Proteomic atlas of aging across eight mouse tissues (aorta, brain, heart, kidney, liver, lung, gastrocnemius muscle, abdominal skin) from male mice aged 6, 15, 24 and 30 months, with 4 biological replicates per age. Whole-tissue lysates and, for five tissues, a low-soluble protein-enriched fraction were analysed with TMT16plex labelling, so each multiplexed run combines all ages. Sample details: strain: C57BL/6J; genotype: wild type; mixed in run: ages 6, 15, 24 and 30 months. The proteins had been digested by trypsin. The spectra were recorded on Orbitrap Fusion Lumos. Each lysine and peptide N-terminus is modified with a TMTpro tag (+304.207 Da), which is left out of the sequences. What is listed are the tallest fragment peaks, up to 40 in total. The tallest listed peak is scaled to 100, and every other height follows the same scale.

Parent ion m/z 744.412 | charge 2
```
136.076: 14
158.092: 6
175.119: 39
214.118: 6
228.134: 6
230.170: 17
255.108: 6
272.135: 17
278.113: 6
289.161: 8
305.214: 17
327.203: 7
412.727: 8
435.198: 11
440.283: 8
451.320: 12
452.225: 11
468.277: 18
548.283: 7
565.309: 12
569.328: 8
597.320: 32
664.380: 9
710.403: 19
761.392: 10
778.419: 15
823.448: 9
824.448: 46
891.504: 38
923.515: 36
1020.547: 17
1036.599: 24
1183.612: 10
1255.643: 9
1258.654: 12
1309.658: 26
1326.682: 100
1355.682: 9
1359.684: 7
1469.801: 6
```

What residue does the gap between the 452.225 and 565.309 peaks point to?
The difference is 113.084, which corresponds to leucine or isoleucine (L/I), residue mass 113.084.

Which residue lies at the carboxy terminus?
R, arginine.

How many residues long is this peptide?
A total of 9 residues.

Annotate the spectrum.
175.119 y1 +R, 289.161 y2 +N, 452.225 y3 +Y, 565.309 y4 +L, 664.380 y5 +V, 778.419 y6 +N, 891.504 y7 +I, 1020.547 y8 +E, 468.277 b1 +Y, 597.320 b2 +E, 710.403 b3 +I, 824.448 b4 +N, 923.515 b5 +V, 1036.599 b6 +L, 158.092 y1-17, 272.135 y2-17, 435.198 y3-17, 548.283 y4-17, 761.392 y6-17, 440.283 a1, 569.328 a2, 214.118 internal NV, 228.134 internal IN, 278.113 internal YN, 327.203 internal INV, 136.076 imm Y, 305.214 tag ion

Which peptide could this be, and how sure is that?
YEINVLYNR
Match probability: 99%
Also possible: none in contention

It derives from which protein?
Troponin T, slow skeletal muscle (Tnnt1, O88346), residues 233 to 241.